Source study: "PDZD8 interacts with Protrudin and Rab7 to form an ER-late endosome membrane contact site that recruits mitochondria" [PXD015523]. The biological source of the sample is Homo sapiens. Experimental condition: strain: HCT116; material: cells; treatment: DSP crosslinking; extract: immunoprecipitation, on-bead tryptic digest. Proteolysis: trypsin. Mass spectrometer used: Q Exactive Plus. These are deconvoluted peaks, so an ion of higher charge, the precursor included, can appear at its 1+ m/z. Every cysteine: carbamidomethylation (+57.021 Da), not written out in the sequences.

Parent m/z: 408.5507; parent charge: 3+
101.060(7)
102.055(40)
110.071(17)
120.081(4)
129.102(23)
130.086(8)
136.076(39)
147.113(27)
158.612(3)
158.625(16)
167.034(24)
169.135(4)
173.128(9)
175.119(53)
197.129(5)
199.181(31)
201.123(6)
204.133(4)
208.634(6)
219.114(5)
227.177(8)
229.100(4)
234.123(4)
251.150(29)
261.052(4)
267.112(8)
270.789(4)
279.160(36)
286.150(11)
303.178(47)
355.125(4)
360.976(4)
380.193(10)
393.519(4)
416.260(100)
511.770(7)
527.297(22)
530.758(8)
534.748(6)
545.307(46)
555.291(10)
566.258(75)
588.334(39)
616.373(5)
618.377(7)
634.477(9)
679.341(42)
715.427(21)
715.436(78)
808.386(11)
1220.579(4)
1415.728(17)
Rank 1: LHEADLELQR - secure, 99%
Modifications: none
Bonds covered: 7 of 9
Protein: Protein Hook homolog 2 (HOOK2, Q96ED9)
Protein positions: 550-559
Protein's organism: Homo sapiens
Precursor neutral mass: 1222.630 Da
Order taken from the database: L1-H2, A4-D5
What each peak is: 102.055 (E immonium), 110.071 (H immonium), 175.119 (y1), 208.634 (y3++), 251.150 (b2), 286.150 (y2-NH3), 303.178 (y2), 380.193 (b3), 416.260 (y3), 527.297 (y4-H2O), 545.307 (y4), 566.258 (b5), 679.341 (b6), 808.386 (b7)